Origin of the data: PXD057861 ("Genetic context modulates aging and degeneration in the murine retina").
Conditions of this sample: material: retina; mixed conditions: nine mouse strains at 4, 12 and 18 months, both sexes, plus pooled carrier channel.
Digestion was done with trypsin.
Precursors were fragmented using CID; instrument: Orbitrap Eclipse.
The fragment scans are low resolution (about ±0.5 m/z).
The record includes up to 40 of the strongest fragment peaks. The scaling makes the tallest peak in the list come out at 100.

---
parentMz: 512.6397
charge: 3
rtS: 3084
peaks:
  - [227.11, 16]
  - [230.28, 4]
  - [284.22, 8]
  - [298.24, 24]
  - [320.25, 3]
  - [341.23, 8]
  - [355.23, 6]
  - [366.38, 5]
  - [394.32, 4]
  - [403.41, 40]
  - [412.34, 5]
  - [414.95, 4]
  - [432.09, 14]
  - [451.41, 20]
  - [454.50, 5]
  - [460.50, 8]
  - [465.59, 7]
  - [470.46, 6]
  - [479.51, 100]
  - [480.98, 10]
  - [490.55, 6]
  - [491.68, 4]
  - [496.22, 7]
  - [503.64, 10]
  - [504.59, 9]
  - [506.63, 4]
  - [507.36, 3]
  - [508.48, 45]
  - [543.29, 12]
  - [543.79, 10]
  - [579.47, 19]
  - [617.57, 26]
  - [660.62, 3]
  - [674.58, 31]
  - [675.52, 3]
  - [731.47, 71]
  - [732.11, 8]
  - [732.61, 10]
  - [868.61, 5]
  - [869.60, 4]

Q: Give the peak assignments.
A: 366.38 b_5++, 394.32 y_5-H2O++, 403.41 y_5++, 414.95 b_6++, 432.09 y_6++, 451.41 y_1, 460.50 y_7++, 470.46 b_7-H2O++, 479.51 b_7++, 490.55 y_2-H2O, 508.48 y_2, 543.29 b_9++, 579.47 y_3, 617.57 b_3, 674.58 b_4, 675.52 b_4 M+1, 731.47 b_5

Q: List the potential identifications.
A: (+304.21)-AQIGGPEAGK(+304.21)
ID confidence: 0.99

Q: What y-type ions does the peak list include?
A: y1, y2, y3, y5, y6 and y7.

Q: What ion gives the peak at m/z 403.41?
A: That peak, m/z 403.41, is y_5++: the last 5 residues (PEAGK), charge 2+.

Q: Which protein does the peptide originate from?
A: Heat shock protein beta-1 (Hspb1, P14602), residues 193 to 202.

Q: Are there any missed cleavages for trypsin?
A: Missed cleavages: none.